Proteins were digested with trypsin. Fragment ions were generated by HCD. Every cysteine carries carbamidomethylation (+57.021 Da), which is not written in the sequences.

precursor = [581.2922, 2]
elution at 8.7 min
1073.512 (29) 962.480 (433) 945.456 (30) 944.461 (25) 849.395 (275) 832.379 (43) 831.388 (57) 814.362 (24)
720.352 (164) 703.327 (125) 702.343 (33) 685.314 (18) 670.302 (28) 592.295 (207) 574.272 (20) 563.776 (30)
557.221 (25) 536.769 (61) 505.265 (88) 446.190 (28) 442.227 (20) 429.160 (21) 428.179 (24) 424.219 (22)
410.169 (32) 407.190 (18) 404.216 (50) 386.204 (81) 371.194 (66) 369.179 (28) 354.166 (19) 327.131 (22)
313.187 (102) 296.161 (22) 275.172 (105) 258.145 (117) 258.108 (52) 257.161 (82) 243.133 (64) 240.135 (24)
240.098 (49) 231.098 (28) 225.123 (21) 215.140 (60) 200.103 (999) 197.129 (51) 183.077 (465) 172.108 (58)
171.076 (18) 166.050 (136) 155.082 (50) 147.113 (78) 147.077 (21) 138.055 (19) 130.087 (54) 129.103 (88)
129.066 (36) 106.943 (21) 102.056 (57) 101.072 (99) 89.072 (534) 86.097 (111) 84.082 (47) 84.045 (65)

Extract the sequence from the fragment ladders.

The precursor sits at m/z 581.2922 with charge 2+, so the neutral mass is 1160.570 Da.

Beginning at water plus a proton (19.018), read the y ions from the C-terminus:
y1 147.113: +128.095 = K
y2 275.172: +128.059 = Q
y3 404.216: +129.044 = E
y4 505.265: +101.049 = T
y5 592.295: +87.030 = S
y6 720.352: +128.057 = Q
y7 849.395: +129.043 = E
y8 962.480: +113.085 = L/I
Spacing between the final y ion and MH+: 199.10 = a gap, perhaps A + Q

The b ladder begins at 1.007 (a proton) and is read from the N-terminus:
b2 200.103: +199.096 = a gap, perhaps A + Q
b3 313.187: +113.084 = L/I
b4 442.227: +129.040 = E

Sequence with mass gaps: {199.096}LEQSTEQK. Any L could be I.

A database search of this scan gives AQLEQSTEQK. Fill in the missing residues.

199.096: AQ, 199.096 by calculation
Its calculated mass is 1160.567 Da, and the precursor gives 1160.570.

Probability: 99%
What each peak is: 200.103: b2 | 183.077: b2-NH3 | 962.480: y8 | 849.395: y7 | 592.295: y5 | 720.352: y6 | 703.327: y6-NH3 | 258.145: y2-NH3 | 86.097: imm. L/I | 275.172: y2 | 313.187: b3 | 101.072: imm. Q | 505.265: y4 | 129.103: y1-H2O | 257.161: y2-H2O | 386.204: y3-H2O | 147.113: y1 | 371.194: int(QLE) | 84.045: imm. E-H2O | 243.133: int(LE) | 536.769: y9-H2O²⁺ | 215.140: int(LE-CO) | 172.108: a2 | 102.056: imm. E | 831.388: y7-H2O | 130.087: y1-NH3 | 258.108: int(EQ) | 404.216: y3 | 240.098: int(EQ-H2O) | 84.082: imm. K-NH3 | 702.343: y6-H2O | 945.456: y8-NH3 | 1073.512: y9-NH3 | 446.190: int(EQST) | 231.098: int(TE) | 944.461: y8-H2O | 296.161: b3-NH3 | 424.219: b4-H2O | 225.123: int(LE-H2O) | 442.227: b4